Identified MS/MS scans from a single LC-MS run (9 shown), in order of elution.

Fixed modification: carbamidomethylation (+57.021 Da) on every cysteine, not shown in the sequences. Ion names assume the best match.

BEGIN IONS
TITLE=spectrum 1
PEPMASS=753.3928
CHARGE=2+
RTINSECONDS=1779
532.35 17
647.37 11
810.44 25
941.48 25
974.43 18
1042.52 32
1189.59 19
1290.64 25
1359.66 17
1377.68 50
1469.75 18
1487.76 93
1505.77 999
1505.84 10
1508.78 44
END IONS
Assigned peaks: y5+ = 532.35, y6+ = 647.37, y7+ = 810.44, y8+ = 941.48, y9+ = 1042.52, y10+ = 1189.59, y11+ = 1290.64, y12+ = 1377.68, b8+ = 974.43, b12+ = 1359.66, p+ = 1505.77
Ranked matches:
* KSTFTMYDLSGKK | high
Theoretical neutral mass: 1504.7596 Da

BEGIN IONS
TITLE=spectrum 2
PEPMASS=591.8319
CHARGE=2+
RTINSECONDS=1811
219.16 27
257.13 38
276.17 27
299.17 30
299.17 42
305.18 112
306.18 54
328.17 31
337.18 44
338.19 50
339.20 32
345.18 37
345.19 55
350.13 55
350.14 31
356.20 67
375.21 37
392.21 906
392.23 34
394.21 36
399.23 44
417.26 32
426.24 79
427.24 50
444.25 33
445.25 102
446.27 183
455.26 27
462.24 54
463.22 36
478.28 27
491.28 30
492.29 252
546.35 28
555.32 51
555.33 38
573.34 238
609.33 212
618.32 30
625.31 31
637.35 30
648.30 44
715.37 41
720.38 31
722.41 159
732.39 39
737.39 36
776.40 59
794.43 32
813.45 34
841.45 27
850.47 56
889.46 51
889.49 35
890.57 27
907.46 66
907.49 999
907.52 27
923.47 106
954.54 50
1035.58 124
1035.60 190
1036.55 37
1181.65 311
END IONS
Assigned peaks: y4+ = 446.27, y5+ = 609.33, y6+ = 722.41, y7+ = 850.47, y8+ = 907.49, y9+ = 1035.58, b2+ = 276.17, b6+ = 737.39, b7+ = 794.43, b8+ = 923.47, b8++ = 462.24, b9+ = 1036.55, y8-H2O+ = 889.49, y8-H2O++ = 445.25, b6-NH3+ = 720.38, internal GQI = 299.17
Ranked matches:
* FKGQIYGEIK | high
Theoretical neutral mass: 1181.6445 Da

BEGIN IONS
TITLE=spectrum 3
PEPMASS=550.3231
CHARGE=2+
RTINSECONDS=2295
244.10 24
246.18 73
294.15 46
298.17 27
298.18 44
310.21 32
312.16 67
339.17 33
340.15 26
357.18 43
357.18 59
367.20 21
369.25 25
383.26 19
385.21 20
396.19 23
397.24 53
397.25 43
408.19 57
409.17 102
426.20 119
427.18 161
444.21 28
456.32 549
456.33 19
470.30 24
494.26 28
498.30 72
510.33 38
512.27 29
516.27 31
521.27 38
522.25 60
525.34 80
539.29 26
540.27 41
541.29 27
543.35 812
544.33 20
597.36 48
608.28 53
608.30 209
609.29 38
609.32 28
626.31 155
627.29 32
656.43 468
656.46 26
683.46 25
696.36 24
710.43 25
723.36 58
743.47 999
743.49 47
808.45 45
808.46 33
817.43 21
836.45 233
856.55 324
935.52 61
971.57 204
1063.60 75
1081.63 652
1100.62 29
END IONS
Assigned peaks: y2+ = 246.18, y4+ = 456.32, y5+ = 543.35, y6+ = 656.43, y7+ = 743.47, y8+ = 856.55, y9+ = 971.57, b2+ = 244.10, b3+ = 357.18, b4+ = 444.21, y5-H2O+ = 525.34, b3-H2O+ = 339.17, b3-NH3+ = 340.15, b4-H2O+ = 426.20, b4-NH3+ = 427.18, b5-H2O+ = 539.29, b5-NH3+ = 540.27, b6-H2O+ = 626.31, b6-NH3+ = 627.29, b7-H2O+ = 723.36, b8-H2O+ = 836.45, b9-H2O+ = 935.52, internal PIV = 310.21, internal SISP = 385.21, internal SPIV = 397.24
Ranked matches:
* QDLSISPIVK | high
Theoretical neutral mass: 1098.6285 Da

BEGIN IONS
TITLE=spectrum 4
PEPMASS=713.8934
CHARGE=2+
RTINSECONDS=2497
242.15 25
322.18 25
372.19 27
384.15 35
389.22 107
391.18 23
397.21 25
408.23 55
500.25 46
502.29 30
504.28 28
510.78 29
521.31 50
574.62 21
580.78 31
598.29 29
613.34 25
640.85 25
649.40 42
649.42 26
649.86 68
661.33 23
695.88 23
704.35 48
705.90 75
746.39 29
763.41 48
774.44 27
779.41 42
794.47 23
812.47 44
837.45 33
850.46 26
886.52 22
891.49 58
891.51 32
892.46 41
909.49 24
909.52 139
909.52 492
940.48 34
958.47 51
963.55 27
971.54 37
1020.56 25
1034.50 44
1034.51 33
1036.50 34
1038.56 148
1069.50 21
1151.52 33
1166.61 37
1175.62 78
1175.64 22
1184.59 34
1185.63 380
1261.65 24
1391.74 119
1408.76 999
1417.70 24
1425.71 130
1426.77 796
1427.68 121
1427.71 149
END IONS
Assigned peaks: y3+ = 408.23, y4+ = 521.31, y5+ = 649.40, y6+ = 812.47, y7+ = 909.52, y8+ = 1038.56, y9+ = 1185.63, y10++ = 649.86, b2+ = 242.15, b3+ = 389.22, y4-NH3+ = 504.28, y8-H2O+ = 1020.56, y8-H2O++ = 510.78, y10-H2O++ = 640.85, b3-NH3+ = 372.19, b4-H2O+ = 500.25, b5-NH3+ = 598.29, p+ = 1426.77
Ranked matches:
* QIFEPYKINFK | high
Theoretical neutral mass: 1425.7656 Da

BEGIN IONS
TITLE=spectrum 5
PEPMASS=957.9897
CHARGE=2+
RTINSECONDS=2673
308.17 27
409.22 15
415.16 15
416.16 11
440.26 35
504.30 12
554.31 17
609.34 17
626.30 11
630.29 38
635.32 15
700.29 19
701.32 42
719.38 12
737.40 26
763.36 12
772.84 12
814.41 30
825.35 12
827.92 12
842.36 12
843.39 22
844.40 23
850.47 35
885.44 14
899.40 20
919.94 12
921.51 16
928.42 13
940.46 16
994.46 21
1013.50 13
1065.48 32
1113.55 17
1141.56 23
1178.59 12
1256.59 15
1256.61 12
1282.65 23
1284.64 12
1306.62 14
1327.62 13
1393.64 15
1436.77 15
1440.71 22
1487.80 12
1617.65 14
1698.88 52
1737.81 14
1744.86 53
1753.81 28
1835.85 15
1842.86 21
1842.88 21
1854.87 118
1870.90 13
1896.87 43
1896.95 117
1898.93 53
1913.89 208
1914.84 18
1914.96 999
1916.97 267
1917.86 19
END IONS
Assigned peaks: y5+ = 635.32, y8+ = 994.46, y9+ = 1065.48, y10+ = 1178.59, y11+ = 1306.62, y12+ = 1393.64, y15+ = 1744.86, b3+ = 308.17, b4+ = 409.22, b6+ = 609.34, b7+ = 737.40, b8+ = 850.47, b9+ = 921.51, b5-H2O+ = 504.30, b7-H2O+ = 719.38, p+ = 1914.96
Ranked matches:
* GIHTLSQLATEEMEISR | fairly high
Theoretical neutral mass: 1913.9517 Da

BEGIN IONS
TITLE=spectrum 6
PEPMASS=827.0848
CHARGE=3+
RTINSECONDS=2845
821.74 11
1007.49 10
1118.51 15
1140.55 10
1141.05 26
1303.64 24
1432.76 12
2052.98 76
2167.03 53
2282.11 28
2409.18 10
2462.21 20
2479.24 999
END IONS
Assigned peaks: y9+ = 1118.51, y11+ = 1303.64, y17+ = 2052.98, y18+ = 2167.03, y19++ = 1140.55, b13+ = 1432.76, p+ = 2479.24, y19++ M+1 = 1141.05
Ranked matches:
* AKLNPYLNFDGKAEEAFNFYK | fairly high
Theoretical neutral mass: 2478.2220 Da

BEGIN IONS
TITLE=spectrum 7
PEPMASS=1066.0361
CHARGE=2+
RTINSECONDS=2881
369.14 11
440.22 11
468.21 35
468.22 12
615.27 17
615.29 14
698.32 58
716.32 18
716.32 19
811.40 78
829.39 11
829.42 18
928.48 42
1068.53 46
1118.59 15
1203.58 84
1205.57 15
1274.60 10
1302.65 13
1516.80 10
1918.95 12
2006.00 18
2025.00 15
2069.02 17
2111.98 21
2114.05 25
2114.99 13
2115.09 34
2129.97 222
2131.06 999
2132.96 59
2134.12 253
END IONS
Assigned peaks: y11+ = 1203.58, y12+ = 1302.65, y14+ = 1516.80, b3+ = 369.14, b4+ = 468.21, b5+ = 615.27, b6+ = 716.32, b7+ = 829.42, b8+ = 928.48, b6-H2O+ = 698.32, b7-H2O+ = 811.40, a4+ = 440.22, p+ = 2131.06
Ranked matches:
* [Gln->pyro-Glu]-QEQVFTLVPDNESDLKTGK | fairly high
Theoretical neutral mass: 2130.0481 Da

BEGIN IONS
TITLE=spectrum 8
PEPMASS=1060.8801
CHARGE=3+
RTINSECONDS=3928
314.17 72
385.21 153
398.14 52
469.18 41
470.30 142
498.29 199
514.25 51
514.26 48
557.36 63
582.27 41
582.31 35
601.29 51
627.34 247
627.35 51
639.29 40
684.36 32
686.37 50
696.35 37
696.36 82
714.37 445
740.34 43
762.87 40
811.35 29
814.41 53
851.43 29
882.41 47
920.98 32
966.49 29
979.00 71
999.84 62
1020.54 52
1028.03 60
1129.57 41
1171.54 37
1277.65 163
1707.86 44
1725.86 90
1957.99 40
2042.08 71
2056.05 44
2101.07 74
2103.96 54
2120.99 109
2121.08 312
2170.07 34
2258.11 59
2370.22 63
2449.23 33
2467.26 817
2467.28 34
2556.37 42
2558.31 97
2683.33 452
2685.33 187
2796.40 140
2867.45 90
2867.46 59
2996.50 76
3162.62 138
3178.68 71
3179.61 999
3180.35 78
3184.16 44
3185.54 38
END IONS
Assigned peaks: y5+ = 557.36, y18++ = 920.98, y20++ = 1028.03, y21+ = 2170.07, y23+ = 2370.22, y24+ = 2467.26, y25++ = 1277.65, y26+ = 2683.33, y27+ = 2796.40, y28+ = 2867.45, y29+ = 2996.50, b3+ = 314.17, b4+ = 385.21, b5+ = 498.29, b6+ = 627.34, b7+ = 714.37, y24-H2O+ = 2449.23, b7-H2O+ = 696.36, a5+ = 470.30, a7+ = 686.37
Ranked matches:
* LAEALESPISDVDGMVIAAHSDTGMLPLLSK | fairly high
Theoretical neutral mass: 3179.6094 Da

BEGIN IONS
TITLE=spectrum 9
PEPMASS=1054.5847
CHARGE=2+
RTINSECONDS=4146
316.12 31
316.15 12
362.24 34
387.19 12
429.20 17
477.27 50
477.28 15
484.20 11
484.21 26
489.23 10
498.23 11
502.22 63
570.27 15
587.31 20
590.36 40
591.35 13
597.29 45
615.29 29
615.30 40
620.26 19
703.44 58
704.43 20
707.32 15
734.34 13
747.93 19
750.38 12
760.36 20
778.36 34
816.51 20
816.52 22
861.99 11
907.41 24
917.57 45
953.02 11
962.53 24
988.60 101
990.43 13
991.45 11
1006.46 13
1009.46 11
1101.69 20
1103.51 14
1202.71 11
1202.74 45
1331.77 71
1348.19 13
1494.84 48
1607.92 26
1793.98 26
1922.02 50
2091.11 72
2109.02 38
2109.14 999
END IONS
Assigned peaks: y3+ = 362.24, y17+ = 1922.02, b3+ = 316.15, b4+ = 387.19, b5+ = 502.22, b6+ = 615.30, b7+ = 778.36, b8+ = 907.41, y17-NH3++ = 953.02, b5-H2O+ = 484.21, b6-H2O+ = 597.29, b7-H2O+ = 760.36, b9-H2O+ = 990.43, b10-H2O+ = 1103.51
Ranked matches:
* SVEADLYETLATLLLNSKK | fairly high
Theoretical neutral mass: 2107.1413 Da

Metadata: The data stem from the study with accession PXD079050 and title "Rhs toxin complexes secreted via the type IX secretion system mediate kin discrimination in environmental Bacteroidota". Species sampled: Chryseobacterium nematophagum. The sample: material: culture supernatant (secreted proteins); genotype: wild type; time: overnight culture; extract: TCA precipitation. The digestion used trypsin. Acquisition was done on timsTOF HT.